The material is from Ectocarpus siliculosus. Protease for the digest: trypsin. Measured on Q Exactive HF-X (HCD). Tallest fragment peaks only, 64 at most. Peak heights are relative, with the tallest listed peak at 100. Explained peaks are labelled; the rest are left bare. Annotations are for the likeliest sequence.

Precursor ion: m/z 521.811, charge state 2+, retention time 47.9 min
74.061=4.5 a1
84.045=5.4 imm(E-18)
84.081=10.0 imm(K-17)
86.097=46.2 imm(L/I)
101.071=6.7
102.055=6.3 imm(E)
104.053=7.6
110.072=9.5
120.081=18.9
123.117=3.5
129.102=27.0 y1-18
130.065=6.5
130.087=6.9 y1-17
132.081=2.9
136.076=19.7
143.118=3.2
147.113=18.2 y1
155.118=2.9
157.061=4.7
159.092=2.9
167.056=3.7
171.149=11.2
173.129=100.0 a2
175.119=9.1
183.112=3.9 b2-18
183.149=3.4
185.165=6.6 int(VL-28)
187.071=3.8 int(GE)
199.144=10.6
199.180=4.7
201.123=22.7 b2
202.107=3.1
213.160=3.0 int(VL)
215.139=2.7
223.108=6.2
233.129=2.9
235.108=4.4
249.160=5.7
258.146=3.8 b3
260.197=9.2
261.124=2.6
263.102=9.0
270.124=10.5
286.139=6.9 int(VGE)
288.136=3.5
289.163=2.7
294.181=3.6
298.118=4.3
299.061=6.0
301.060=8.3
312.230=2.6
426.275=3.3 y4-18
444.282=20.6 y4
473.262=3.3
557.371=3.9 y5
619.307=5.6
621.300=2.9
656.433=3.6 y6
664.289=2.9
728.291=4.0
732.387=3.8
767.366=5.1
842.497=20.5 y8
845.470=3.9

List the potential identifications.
{"TVGEVLPTVK": "99%"}

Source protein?
Prefoldin subunit, putative (Esi_0133_0076, D7FJG4), residues 80 to 89.

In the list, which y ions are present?
y1, y4, y5, y6 and y8.